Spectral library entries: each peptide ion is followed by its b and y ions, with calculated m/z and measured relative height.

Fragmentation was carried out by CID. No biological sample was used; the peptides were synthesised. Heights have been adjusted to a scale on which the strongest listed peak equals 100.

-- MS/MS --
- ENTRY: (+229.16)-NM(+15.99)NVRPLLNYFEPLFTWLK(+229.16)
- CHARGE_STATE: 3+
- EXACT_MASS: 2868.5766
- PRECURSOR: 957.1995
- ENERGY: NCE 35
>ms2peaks
376.28 -> 37.5 y1
489.36 -> 37.5 y2
567.35 -> 25.0 y7++
675.44 -> 50.0 y3
776.49 -> 62.5 y4
804.43 -> 12.5 b11++
868.95 -> 62.5 b12++
917.48 -> 12.5 b13++
923.56 -> 37.5 y5
974.02 -> 25.0 b14++
1047.56 -> 37.5 b15++
1098.08 -> 25.0 b16++
1133.69 -> 100.0 y7
1191.12 -> 12.5 b17++
1247.66 -> 25.0 b18++
1262.73 -> 12.5 y8
1263.69 -> 12.5 y18++

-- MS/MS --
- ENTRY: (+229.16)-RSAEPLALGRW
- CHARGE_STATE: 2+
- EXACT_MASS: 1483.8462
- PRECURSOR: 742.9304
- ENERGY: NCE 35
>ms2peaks
385.72 -> 2.0 b5++
386.27 -> 9.0 b1
418.22 -> 2.0 y3
442.26 -> 3.0 b6++
473.30 -> 2.0 b2
477.78 -> 9.0 b7++
506.78 -> 1.0 y9++
531.30 -> 3.0 y4
534.32 -> 5.0 b8++
544.34 -> 10.0 b3
562.83 -> 6.0 b9++
602.34 -> 4.0 y5
640.89 -> 100.0 b10++
673.38 -> 53.0 b4
715.42 -> 3.0 y6
812.48 -> 66.0 y7
883.52 -> 5.0 b6
941.52 -> 3.0 y8
954.56 -> 7.0 b7
1012.56 -> 7.0 y9
1067.64 -> 6.0 b8
1099.59 -> 23.0 y10
1124.66 -> 5.0 b9

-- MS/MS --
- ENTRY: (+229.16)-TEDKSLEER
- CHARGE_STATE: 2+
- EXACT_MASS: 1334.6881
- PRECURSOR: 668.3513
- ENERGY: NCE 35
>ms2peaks
304.16 -> 81.1 y2
433.20 -> 2.7 y3
546.29 -> 5.4 y4
581.30 -> 2.7 b8++
633.32 -> 13.5 y5
703.38 -> 8.1 b4
790.41 -> 5.4 b5
903.50 -> 13.5 b6
1005.48 -> 2.7 y8
1032.54 -> 100.0 b7
1161.58 -> 35.1 b8

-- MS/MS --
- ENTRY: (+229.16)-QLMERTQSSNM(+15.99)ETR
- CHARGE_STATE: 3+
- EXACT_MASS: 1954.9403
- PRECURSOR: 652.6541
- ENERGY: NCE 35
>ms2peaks
276.17 -> 55.6 y2
602.35 -> 44.4 b3
731.40 -> 11.1 b4
776.38 -> 11.1 b11++
799.87 -> 11.1 y13++
840.90 -> 100.0 b12++
891.42 -> 11.1 b13++

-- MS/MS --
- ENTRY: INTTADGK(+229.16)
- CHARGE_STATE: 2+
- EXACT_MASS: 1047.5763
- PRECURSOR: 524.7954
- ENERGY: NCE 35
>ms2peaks
228.13 -> 19.0 b2
310.18 -> 2.0 y4++
329.18 -> 12.0 b3
360.71 -> 4.0 y5++
376.28 -> 24.0 y1
411.23 -> 32.0 y6++
430.23 -> 17.0 b4
433.30 -> 62.0 y2
468.25 -> 16.0 y7++
501.27 -> 46.0 b5
548.32 -> 100.0 y3
616.29 -> 28.0 b6
619.36 -> 62.0 y4
673.32 -> 7.0 b7
720.41 -> 35.0 y5
821.46 -> 47.0 y6

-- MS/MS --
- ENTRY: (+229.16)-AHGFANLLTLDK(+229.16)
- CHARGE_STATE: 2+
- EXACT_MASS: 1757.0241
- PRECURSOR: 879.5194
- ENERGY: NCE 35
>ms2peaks
301.21 -> 14.0 b1
376.28 -> 98.0 y1
414.22 -> 2.0 b6++
438.27 -> 21.0 b2
470.76 -> 2.0 b7++
491.30 -> 19.0 y2
495.29 -> 15.0 b3
527.31 -> 1.0 b8++
604.39 -> 19.0 y3
632.38 -> 1.0 y9++
642.36 -> 26.0 b4
660.89 -> 1.0 y10++
691.89 -> 1.0 b11++
705.43 -> 43.0 y4
713.39 -> 18.0 b5
729.42 -> 31.0 y11++
818.52 -> 37.0 y5
827.44 -> 25.0 b6
931.60 -> 18.0 y6
940.52 -> 31.0 b7
1045.65 -> 25.0 y7
1053.60 -> 31.0 b8
1116.68 -> 28.0 y8
1154.65 -> 8.0 b9
1263.75 -> 13.0 y9
1267.74 -> 10.0 b10
1320.77 -> 41.0 y10
1382.76 -> 100.0 b11
1457.83 -> 25.0 y11

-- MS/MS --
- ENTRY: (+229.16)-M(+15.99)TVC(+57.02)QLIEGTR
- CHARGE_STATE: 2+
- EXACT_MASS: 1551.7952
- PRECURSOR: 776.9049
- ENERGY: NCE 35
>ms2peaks
333.19 -> 75.0 y3
377.21 -> 50.0 b1
976.49 -> 50.0 y8
1075.56 -> 50.0 y9
1091.58 -> 25.0 b7
1176.60 -> 100.0 y10
1220.62 -> 50.0 b8

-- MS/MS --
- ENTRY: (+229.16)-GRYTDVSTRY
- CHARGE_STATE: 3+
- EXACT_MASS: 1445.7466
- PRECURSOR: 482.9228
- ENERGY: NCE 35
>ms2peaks
222.15 -> 5.0 b2++
354.21 -> 2.5 b4++
411.72 -> 100.0 b5++
439.23 -> 2.5 y3
461.25 -> 5.0 b6++
504.77 -> 5.0 b7++
526.26 -> 15.0 y4
555.29 -> 5.0 b8++
625.33 -> 52.5 y5
740.36 -> 5.0 y6